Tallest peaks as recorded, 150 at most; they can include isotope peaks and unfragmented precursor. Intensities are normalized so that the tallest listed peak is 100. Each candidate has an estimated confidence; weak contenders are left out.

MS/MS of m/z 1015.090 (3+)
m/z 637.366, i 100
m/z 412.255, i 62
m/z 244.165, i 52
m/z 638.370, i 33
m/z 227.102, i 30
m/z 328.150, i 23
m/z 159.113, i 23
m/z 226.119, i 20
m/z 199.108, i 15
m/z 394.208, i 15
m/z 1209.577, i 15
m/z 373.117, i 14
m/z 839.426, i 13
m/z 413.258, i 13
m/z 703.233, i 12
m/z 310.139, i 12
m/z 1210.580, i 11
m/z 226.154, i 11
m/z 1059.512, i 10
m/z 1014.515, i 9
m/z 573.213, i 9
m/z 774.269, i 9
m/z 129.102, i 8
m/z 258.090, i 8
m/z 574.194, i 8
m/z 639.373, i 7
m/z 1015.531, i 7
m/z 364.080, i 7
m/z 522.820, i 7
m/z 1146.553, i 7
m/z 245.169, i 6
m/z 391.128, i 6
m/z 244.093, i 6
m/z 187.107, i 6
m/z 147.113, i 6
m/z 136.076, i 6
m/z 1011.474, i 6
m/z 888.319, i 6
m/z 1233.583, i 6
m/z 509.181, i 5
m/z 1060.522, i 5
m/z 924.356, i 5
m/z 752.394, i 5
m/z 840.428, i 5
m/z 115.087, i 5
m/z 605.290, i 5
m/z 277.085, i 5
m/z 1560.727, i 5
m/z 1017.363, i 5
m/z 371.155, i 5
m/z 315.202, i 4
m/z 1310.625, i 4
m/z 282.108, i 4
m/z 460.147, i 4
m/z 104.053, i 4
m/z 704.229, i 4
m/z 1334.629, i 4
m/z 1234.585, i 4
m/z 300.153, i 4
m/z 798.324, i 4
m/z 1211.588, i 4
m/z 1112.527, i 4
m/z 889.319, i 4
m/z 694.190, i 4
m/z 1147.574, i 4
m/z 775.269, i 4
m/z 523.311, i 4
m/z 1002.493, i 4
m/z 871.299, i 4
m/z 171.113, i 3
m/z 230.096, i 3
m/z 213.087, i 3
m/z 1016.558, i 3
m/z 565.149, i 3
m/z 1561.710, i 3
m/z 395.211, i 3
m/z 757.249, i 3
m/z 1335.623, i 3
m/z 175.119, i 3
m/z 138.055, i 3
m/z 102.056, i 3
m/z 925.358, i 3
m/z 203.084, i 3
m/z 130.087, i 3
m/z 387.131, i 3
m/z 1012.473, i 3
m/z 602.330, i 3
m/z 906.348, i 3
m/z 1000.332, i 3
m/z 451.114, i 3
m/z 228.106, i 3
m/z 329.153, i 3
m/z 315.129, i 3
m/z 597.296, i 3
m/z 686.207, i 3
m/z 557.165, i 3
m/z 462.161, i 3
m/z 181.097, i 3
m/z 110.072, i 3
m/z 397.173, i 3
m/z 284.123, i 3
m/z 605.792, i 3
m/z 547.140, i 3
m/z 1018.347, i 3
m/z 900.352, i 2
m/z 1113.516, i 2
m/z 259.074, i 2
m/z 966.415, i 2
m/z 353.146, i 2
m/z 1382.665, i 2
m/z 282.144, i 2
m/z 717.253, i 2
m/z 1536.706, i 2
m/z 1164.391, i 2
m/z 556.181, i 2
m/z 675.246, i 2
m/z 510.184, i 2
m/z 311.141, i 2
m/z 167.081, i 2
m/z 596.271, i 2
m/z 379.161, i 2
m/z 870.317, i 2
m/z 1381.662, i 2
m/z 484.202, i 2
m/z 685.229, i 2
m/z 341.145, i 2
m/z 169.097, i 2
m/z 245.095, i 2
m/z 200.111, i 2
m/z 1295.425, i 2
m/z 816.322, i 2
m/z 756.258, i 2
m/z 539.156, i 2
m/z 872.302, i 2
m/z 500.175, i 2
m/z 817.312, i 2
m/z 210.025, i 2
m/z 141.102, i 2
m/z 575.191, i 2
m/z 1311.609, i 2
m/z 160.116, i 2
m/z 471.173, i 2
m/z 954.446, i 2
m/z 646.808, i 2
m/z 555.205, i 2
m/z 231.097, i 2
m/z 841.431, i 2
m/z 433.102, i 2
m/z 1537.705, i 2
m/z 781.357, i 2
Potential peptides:
1. [Acetyl]-SVPC[Carbamidomethyl]DSNEANEMMPETPTGDSDPQPAPK: 90%
Mods: acetylation on the N-terminus and carbamidomethylation on C4
Theoretical neutral mass: 3042.2529 Da
Explained intensity: 55%
Backbone bonds with an ion: 13 of 27
Protein: Sperm protein associated with the nucleus on the X chromosome A (SPANXA1, Q9NS26)
Protein positions: 13-40
Observed mass: 3042.248 Da
Identified fragments: 637.366 y6; 412.255 y4; 244.165 y2; 638.370 y6 isotope; 328.150 int. PET; 394.208 int. PQPA; 1209.577 y12; 373.117 int. PC[Carbamidomethyl]D; 839.426 y8; 413.258 y4 isotope; 703.233 int. PC[Carbamidomethyl]DSNE; 310.139 int. PET-H2O; 1210.580 y12 isotope; 226.154 y2-H2O; 573.213 int. PTGDSD; 129.102 y1-H2O; 574.194 int. PC[Carbamidomethyl]DSN; 639.373 y6 2nd isotope; 245.169 y2 isotope; 147.113 y1; 1011.474 y10; 752.394 y7; 840.428 y8 isotope; 605.290 y12(2+); 371.155 int. PTGD; 315.202 y3; 1310.625 y13; 460.147 int. PC[Carbamidomethyl]DS; 104.053 imm(M); 300.153 int. TPT; 1211.588 y12 2nd isotope; 1112.527 y11; 395.211 int. PQPA isotope; 102.056 a1; 130.087 y1-NH3; 1012.473 y10 isotope; 329.153 int. PET isotope; 315.129 int. NEA; 605.792 y12(2+) isotope; 282.144 int. TPT-H2O; 1536.706 y15; 311.141 int. PET-H2O isotope; 341.145 int. DPQ; 954.446 y9; 646.808 y13-H2O(2+); 841.431 y8 2nd isotope; 1537.705 y15 isotope

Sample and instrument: Sample species: Homo sapiens. Sample details: material: ejaculated spermatozoa. Digestion of the proteins employed trypsin. Fragmentation by HCD.